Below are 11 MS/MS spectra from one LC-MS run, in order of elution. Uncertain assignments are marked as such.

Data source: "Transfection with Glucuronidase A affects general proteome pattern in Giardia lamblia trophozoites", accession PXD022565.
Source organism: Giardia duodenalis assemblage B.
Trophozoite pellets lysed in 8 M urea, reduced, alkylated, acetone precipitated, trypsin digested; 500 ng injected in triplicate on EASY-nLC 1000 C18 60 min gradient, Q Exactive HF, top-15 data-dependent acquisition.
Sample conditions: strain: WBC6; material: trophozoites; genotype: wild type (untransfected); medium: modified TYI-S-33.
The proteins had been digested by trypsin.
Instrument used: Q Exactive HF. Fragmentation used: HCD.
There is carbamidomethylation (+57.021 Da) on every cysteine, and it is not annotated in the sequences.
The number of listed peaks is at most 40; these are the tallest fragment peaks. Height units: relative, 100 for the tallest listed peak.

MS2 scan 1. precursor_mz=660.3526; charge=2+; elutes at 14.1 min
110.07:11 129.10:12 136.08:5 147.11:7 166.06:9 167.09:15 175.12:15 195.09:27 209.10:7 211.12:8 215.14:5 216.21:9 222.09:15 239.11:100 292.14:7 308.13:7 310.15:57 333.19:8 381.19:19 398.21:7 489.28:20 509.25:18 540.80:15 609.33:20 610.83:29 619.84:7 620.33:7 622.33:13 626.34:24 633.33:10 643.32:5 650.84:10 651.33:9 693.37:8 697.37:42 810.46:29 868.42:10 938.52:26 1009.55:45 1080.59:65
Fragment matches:
y1 +R: 175.12
y3 +SA: 333.19
y5 +GV: 489.28
y6 +H: 626.34
y7 +A: 697.37
y8 +I: 810.46
y9 +Q: 938.52
y10 +A: 1009.55
y11 +A: 1080.59
y11^2: 540.80
y12^2 +H: 609.33
b2 +TH: 239.11
b3 +A: 310.15
b4 +A: 381.19
b5 +Q: 509.25
b6 +I: 622.33
b7 +A: 693.37
b3-H2O: 292.14
a2: 211.12
precursor-H2O^2: 650.84
precursor-NH3^2: 651.33
internal HG-CO: 167.09
internal HG: 195.09
internal HA: 209.10
immonium H: 110.07
Peptide call: THAAQIAHGVSAR at M+1 99%

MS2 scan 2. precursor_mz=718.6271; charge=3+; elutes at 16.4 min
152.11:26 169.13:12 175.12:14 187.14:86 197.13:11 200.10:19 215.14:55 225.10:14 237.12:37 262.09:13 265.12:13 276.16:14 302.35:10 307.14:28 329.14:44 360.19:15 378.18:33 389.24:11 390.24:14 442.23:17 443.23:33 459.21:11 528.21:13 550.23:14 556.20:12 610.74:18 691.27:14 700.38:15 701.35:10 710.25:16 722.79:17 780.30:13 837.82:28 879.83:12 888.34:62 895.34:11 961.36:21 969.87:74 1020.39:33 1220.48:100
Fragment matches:
y2 +CK: 307.14
y3 +A: 378.18
y5 +GD: 550.23
y6 +C: 710.25
y9 +GGA: 895.34
y12 +PNN: 1220.48
y12^2: 610.74
y14^2 +SH: 722.79
y15^2 +D: 780.30
y16^2 +D: 837.82
y18^2 +YT: 969.87
y19^2 +T: 1020.39
b2 +LT: 215.14
b17^2: 888.34
y18-NH3^2: 961.36
b2-H2O: 197.13
b3-H2O: 360.19
b17-NH3^2: 879.83
a2: 187.14
internal SH: 225.10
internal TY-CO: 237.12
internal TY: 265.12
Peptide call: LTYTDDSHPNNGGACGDACK at M+1 99%

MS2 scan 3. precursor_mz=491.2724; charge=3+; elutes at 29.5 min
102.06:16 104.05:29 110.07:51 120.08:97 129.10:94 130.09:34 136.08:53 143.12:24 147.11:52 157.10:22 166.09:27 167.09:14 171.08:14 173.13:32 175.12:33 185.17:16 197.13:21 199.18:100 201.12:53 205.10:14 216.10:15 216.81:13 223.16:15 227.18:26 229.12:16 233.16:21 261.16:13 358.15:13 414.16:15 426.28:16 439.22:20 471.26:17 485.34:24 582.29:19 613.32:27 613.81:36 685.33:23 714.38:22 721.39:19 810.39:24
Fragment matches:
y1 +K: 147.11
y3 +YE: 439.22
y5 +FK: 714.38
b2 +LL: 227.18
y1-H2O: 129.10
y1-NH3: 130.09
y11-H2O^2: 613.32
y11-NH3^2: 613.81
a2: 199.18
internal QS: 216.10
immonium E: 102.06
immonium F: 120.08
immonium Y: 136.08
Peptide call: LLQSSGAVFKYEK at M+2 85% or other 15%

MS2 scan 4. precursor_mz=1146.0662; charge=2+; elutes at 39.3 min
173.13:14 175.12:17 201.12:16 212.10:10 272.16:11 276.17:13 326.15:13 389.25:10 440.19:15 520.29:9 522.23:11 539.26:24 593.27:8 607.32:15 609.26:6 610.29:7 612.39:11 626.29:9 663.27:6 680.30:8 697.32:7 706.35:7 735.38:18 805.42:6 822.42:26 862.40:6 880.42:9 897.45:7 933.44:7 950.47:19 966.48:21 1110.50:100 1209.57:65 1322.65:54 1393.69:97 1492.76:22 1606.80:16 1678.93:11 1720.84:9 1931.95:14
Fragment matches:
y1 +R: 175.12
y2 +T: 276.17
y3 +I: 389.25
y4 +M: 520.29
y5 +S: 607.32
y7 +GA: 735.38
y8 +S: 822.42
y9 +Q: 950.47
y10 +C: 1110.50
y11 +V: 1209.57
y12 +L: 1322.65
y13 +A: 1393.69
y14 +V: 1492.76
y15 +N: 1606.80
y16 +N: 1720.84
y18 +PN: 1931.95
y18^2: 966.48
b2 +SI: 201.12
b3 +A: 272.16
b9: 897.45
y9-NH3: 933.44
b9-NH3: 880.42
a2: 173.13
internal PN: 212.10
internal PNN: 326.15
internal PNNN: 440.19
internal PNNNV: 539.26
internal PNNNVA: 610.29
Peptide call: SIASPNNNVALVCQSGASMITR at M+1 99%

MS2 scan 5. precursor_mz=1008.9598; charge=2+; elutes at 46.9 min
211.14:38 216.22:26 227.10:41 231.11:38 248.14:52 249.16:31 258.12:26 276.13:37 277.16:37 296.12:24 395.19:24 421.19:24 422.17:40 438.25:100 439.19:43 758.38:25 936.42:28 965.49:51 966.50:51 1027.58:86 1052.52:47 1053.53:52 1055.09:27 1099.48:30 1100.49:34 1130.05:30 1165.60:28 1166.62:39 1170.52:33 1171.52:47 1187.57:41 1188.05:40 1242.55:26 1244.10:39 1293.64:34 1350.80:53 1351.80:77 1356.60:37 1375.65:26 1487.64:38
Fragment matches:
y8: 936.42
y9 +Y: 1099.48
y10 +A: 1170.52
y9 iso1: 1100.49
y10 iso1: 1171.52
Peptide call: GWTALMN(deam)AAYSNTVECAR at M+1 65% or other 35%

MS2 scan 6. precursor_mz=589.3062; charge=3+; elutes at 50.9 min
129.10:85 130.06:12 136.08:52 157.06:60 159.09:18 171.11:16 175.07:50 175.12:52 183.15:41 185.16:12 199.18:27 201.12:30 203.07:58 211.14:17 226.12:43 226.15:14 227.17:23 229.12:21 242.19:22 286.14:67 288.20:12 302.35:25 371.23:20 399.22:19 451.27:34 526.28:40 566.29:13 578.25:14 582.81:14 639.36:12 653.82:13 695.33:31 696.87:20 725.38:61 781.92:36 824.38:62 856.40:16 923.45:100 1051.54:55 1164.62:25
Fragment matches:
y1 +R: 175.12
y2 +I: 288.20
y3 +Y: 451.27
y4 +D: 566.29
y5 +E: 695.33
y6 +E: 824.38
y7 +V: 923.45
y8 +K: 1051.54
y8^2: 526.28
y9 +L: 1164.62
y9^2: 582.81
y10^2 +I: 639.36
y11^2 +D: 696.87
y12^2 +G: 725.38
y13^2 +L: 781.92
b2 +SD: 203.07
a2: 175.07
internal LG: 171.11
internal IL-CO: 199.18
internal DL-CO: 201.12
internal IL: 227.17
internal DL: 229.12
internal LK: 242.19
internal DLG: 286.14
internal LGDI: 399.22
immonium Y: 136.08
Peptide call: SDLGDILKVEEDYIR at M+1 99%

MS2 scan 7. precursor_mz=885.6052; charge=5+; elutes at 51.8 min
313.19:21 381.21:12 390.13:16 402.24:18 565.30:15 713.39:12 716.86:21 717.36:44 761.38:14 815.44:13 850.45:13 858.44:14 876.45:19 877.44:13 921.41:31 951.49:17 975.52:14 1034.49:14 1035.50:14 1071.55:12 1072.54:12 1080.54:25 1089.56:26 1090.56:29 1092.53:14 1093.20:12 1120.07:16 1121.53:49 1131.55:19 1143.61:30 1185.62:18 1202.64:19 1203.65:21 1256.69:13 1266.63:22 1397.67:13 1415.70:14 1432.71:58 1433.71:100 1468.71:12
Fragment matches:
y5: 565.30
y7 +WV: 850.45
y8 +T: 951.49
y9 +E: 1080.54
y11 +SV: 1266.63
y12 +M: 1397.67
y13 +A: 1468.71
y19^2: 1071.55
y20^2 +P: 1120.07
y29^3: 1092.53
b3 +MEE: 390.13
y18-NH3^2: 1034.49
Peptide call: MEETCYNAFPHTVTSYHNPGYPDKLAMSVETWVYSAPK at M+3 40% or MEETCYN(deam)AFPHTVTSYHNPGYPDKLAMSVETWVYSAPK at M+2 25% or MEETCYNAFPHTVTSYHN(deam)PGYPDKLAMSVETWVYSAPK at M+2 20%
Deamidation and a 13C precursor both add about 1 Da.

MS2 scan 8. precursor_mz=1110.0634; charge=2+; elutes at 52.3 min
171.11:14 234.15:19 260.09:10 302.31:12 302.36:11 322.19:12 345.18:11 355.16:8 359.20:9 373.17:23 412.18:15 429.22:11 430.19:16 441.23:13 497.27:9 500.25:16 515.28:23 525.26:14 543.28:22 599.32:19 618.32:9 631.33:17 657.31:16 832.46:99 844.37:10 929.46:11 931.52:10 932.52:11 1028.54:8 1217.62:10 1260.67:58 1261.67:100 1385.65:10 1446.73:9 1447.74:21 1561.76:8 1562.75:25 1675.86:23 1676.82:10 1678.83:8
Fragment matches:
y2 +SK: 234.15
y8: 832.46
y9 +V: 931.52
y12 +PTM: 1260.67
y14 +GE: 1446.73
y15 +D: 1561.76
b2 +GI: 171.11
b4 +SD: 373.17
b5 +G: 430.19
b6 +I: 543.28
b14: 1385.65
b4-H2O: 355.16
b5-H2O: 412.18
b6-H2O: 525.26
a4: 345.18
a6: 515.28
internal SDG: 260.09
internal PTMV: 429.22
internal PASML: 500.25
internal PASMLV: 599.32
y9 iso1: 932.52
y12 iso1: 1261.67
y14 iso1: 1447.74
y15 iso1: 1562.75
Peptide call: GISDGILDGEPTMVPASMLVSK at M+2 90%

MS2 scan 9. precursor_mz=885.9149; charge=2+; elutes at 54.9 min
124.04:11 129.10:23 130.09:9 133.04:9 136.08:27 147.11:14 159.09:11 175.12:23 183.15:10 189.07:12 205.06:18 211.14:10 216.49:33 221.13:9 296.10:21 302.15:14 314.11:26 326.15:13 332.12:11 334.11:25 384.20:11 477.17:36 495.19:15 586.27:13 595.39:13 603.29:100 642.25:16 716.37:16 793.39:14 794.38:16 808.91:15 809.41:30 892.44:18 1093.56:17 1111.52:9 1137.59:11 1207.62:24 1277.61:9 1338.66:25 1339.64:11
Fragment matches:
y1 +R: 175.12
y6: 793.39
y7 +V: 892.44
b2 +GM(ox): 205.06
b3 +E: 334.11
Peptide call: GM(ox)EVMNSLVNDLFER at M+1 70% or GMEVM(ox)NSLVNDLFER at M+1 5% or other 25%
These differ only in where the modification sits.

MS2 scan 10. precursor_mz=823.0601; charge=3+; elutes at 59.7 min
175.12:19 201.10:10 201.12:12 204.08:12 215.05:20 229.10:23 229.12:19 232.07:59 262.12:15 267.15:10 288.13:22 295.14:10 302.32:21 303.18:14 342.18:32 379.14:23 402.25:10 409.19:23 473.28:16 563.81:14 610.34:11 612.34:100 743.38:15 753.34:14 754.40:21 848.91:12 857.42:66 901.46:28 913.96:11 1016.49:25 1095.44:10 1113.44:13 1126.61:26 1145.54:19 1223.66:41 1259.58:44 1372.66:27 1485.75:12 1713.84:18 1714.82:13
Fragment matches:
y1 +R: 175.12
y2 +Q: 303.18
y3 +V: 402.25
y4 +A: 473.28
y5 +H: 610.34
y7 +GS: 754.40
y8 +F: 901.46
y9 +D: 1016.49
y10 +E: 1145.54
y11 +N: 1259.58
y12 +L: 1372.66
y13 +L: 1485.75
y13^2: 743.38
y15 +PM: 1713.84
y15^2: 857.42
y16^2 +L: 913.96
b2 +AC: 232.07
b3 +F: 379.14
b6 +FNL: 753.34
y15-NH3^2: 848.91
a2: 204.08
internal FN: 262.12
internal FF-CO: 267.15
internal FF: 295.14
internal LPM: 342.18
internal FFN: 409.19
Peptide call: ACFFNLPMLLNEDFGSHAVQR at M+1 99%

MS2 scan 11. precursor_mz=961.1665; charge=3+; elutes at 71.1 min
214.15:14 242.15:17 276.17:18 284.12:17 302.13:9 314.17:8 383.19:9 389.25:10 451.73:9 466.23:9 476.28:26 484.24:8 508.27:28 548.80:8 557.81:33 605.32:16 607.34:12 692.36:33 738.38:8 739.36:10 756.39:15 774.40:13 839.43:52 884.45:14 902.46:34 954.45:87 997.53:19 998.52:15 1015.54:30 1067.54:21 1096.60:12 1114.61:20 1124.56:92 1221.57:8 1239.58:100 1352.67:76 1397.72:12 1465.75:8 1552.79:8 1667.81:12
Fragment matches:
y2 +TR: 276.17
y3 +L: 389.25
y4 +S: 476.28
y5 +E: 605.32
y6 +S: 692.36
y7 +F: 839.43
y8 +D: 954.45
y9 +I: 1067.54
y10 +G: 1124.56
y11 +D: 1239.58
y12 +I: 1352.67
y13 +L: 1465.75
y14 +S: 1552.79
y15 +D: 1667.81
b2 +QL: 242.15
b8: 774.40
b9 +Q: 902.46
b10 +I: 1015.54
b11 +V: 1114.61
y11-H2O: 1221.57
b5-NH3: 484.24
b8-H2O: 756.39
b9-H2O: 884.45
b10-H2O: 997.53
b10-NH3: 998.52
b11-H2O: 1096.60
b14-H2O: 1397.72
a2: 214.15
internal VDS-H2O: 284.12
internal VDS: 302.13
internal VVD: 314.17
Peptide call: QLSTASSVQIVVDSLIDGIDFSESLTR at M+1 99%